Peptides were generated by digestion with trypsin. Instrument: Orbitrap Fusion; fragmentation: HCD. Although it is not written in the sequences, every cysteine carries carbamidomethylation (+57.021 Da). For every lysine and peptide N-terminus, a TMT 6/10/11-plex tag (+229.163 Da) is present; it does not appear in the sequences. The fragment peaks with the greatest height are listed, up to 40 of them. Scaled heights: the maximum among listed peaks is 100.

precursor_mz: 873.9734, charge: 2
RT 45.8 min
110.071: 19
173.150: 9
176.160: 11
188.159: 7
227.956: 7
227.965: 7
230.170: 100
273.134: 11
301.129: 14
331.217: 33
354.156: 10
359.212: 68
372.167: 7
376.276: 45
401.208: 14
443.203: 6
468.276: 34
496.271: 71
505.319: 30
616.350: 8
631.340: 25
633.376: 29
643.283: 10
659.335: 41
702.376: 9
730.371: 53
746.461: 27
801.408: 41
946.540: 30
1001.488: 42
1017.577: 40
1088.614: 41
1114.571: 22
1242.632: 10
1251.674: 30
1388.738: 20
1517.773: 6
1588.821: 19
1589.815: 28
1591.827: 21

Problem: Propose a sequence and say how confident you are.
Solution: EHYAAAEIQEK 99%

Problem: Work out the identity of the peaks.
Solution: 110.071 is immonium H, 230.170 is cleaved tag, 273.134 is internal-HY-CO, 301.129 is internal-HY, 331.217 is a1, 359.212 is b1, 372.167 is internal-HYA, 376.276 is y1, 401.208 is b5(2+), 443.203 is internal-HYAA, 468.276 is a2, 496.271 is b2, 505.319 is y2, 616.350 is y3-NH3, 631.340 is a3, 633.376 is y3, 659.335 is b3, 702.376 is a4, 730.371 is b4, 746.461 is y4, 801.408 is b5, 946.540 is y6, 1001.488 is b7, 1017.577 is y7, 1088.614 is y8, 1114.571 is b8, 1242.632 is b9, 1251.674 is y9, 1388.738 is y10

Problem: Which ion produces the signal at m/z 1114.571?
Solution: For m/z 1114.571, the assignment is b8: the first 8 residues (EHYAAAEI), charge 1+.

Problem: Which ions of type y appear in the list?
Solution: y1, y2, y3, y4, y6, y7, y8, y9 and y10.

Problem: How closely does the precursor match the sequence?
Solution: Theoretical m/z 873.9750; mass error -1.8 ppm.

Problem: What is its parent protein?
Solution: Spectrin alpha chain (alpha-Spec, P13395), residues 434 to 444.